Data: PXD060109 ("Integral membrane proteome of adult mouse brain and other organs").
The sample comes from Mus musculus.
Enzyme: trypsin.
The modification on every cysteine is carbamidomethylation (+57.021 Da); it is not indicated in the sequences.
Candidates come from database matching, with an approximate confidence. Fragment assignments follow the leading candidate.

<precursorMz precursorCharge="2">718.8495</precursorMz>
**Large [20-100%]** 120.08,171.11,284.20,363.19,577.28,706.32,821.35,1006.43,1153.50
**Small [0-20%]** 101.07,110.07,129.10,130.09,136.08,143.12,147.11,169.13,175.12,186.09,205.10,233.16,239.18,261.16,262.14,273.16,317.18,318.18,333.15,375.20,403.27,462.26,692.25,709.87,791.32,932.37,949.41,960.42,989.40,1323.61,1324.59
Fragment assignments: 147.11 = y1 | 262.14 = y2 | 363.19 = y3 | 462.26 = y4 | 706.32 = y6 | 821.35 = y7 | 949.41 = y8 | 1006.43 = y9 | 1153.50 = y10 | 1323.61 = y12 | 171.11 = b2 | 284.20 = b3 | 129.10 = y1-H2O | 130.09 = y1-NH3 | 989.40 = y9-NH3 | 143.12 = a2 | 186.09 = int(GQ) | 205.10 = int(FG) | 233.16 = int(IF-CO) | 261.16 = int(IF) | 318.18 = int(GIF) | 333.15 = int(FGQ) | 375.20 = int(GIFG) | 101.07 = Imm-Q | 120.08 = Imm-F
Interpretation: IGIFGQDEDVTS[Formyl]K
Confidence in the match: 85%
Precursor mass error: +0.9 ppm
Matched intensity: 82%
Protein: Sarcoplasmic/endoplasmic reticulum calcium ATPase 2 (Atp2a2, O55143)
Protein positions: 638-650
Observed mass: 1435.684 Da
Residues whose order the peaks leave open: E8-D9